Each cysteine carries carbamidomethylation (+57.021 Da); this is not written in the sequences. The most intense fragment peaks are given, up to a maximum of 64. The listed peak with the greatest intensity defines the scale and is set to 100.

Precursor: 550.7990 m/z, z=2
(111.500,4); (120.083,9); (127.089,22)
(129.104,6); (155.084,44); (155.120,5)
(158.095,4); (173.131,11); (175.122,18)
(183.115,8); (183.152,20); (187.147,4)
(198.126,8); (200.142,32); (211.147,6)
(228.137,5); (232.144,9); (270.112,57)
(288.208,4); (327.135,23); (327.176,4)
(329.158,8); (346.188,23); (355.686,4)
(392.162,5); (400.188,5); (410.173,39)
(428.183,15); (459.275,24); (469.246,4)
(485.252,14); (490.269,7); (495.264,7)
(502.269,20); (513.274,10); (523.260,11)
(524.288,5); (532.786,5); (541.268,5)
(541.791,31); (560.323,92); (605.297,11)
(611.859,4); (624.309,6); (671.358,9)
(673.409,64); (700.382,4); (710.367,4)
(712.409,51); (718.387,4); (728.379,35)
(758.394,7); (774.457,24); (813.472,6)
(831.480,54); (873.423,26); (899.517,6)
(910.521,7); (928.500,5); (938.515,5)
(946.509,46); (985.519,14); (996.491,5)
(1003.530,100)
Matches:
1. PGDGTITINGR (confidence 0.99)
Mods: none; Formula: C45H77N15O17; Intensity explained: 72%; Neutral mass: 1099.583 Da; Peptide ends: one end was not made by the enzyme
Marked peaks: [(127.09, "a2"), (155.08, "b2"), (158.10, "y1-NH3"), (175.12, "y1"), (200.14, "int IN-CO"), (228.14, "int IN"), (232.14, "y2"), (270.11, "b3"), (327.14, "b4"), (329.16, "y3-NH3"), (346.19, "y3"), (400.19, "a5"), (410.17, "b5-H2O"), (428.18, "b5"), (459.28, "y4"), (502.27, "y10++"), (513.27, "a6"), (523.26, "b6-H2O"), (541.27, "b6"), (541.79, "precursor-H2O++"), (560.32, "y5"), (624.31, "b7-H2O"), (673.41, "y6"), (774.46, "y7"), (813.47, "y8-H2O"), (831.48, "y8"), (928.50, "y9-H2O"), (946.51, "y9"), (985.52, "y10-H2O"), (1003.53, "y10")]

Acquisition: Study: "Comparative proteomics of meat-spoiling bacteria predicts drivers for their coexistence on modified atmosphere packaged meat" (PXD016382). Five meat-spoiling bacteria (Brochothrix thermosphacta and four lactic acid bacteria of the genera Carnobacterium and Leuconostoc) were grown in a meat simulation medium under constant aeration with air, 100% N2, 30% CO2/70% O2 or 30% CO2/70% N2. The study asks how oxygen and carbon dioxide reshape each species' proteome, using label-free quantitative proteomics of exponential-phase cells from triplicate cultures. Proteins were digested with trypsin. Acquisition: HCD on Q Exactive HF-X.